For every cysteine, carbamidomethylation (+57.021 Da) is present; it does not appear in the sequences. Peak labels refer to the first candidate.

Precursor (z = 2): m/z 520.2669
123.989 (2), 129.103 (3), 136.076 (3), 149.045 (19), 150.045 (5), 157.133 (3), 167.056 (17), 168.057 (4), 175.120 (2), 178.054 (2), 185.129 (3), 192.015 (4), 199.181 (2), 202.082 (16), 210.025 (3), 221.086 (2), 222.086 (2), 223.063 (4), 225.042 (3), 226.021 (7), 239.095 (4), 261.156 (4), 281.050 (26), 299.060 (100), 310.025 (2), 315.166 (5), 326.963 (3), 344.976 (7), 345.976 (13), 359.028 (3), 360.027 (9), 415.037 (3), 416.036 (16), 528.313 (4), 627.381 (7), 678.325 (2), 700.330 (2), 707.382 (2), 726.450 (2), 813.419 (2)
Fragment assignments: imm(Y) = 136.076 | a2 = 157.133 | b2 = 185.129 | y1 = 175.120 | y6-CH4SO = 678.325
Call: LAIYDAAM(+15.99)R, probable, 85%
PTMs: oxidation on M8
Chemical formula: C45H74N12O14S
Calculated mass: 1038.5168 Da
Precursor error: +2.3 ppm
Order not fixed by the main ion series: L1-A2, I3-M8

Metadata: Digestion of the proteins employed trypsin. Recorded on Orbitrap Fusion. Multiply charged fragments may be listed at their singly charged m/z, since the data were charge-deconvoluted.